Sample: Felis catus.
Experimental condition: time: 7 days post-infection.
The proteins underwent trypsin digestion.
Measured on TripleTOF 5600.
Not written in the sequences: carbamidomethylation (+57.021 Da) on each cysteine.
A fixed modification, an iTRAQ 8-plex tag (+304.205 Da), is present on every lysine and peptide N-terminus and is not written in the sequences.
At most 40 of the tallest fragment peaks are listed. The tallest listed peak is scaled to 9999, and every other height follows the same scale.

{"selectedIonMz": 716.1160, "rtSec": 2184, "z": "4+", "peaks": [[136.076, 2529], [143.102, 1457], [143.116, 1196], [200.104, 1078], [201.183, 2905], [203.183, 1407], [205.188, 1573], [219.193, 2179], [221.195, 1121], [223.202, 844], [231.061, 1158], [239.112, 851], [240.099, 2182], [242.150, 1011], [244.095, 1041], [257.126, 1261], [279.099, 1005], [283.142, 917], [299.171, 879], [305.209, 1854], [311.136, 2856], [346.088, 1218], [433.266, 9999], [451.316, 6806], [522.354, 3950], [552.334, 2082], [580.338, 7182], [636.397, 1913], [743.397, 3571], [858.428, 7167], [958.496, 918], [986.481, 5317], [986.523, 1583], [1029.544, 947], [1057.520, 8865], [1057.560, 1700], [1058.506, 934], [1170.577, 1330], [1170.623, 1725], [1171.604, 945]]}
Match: QFYDQALQQAVVDDDANNAK [99%]
Modified residues: only the fixed ones
Calculated monoisotopic mass: 2860.4453 Da
Precursor error: -3.6 ppm
Share of listed intensity explained: 70%
Bond coverage: 9 of 19
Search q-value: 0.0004
Protein: Tetraspanin (CD81, A0ABI7W5T5)
Residues: 196-215
Species: Felis catus
Measured neutral mass: 2860.435 Da
Marked peaks: 136.076 imm Y | 200.104 internal QA | 231.061 internal DD | 242.150 internal LQ | 283.142 internal FY-CO | 299.171 internal QAV | 305.209 intact tag | 311.136 internal FY | 346.088 internal DDD | 433.266 b1+ | 451.316 y1+ | 522.354 y2+ | 580.338 b2+ | 636.397 y3+ | 743.397 b3+ | 858.428 b4+ | 958.496 a5+ | 986.481 b5+ | 1057.520 b6+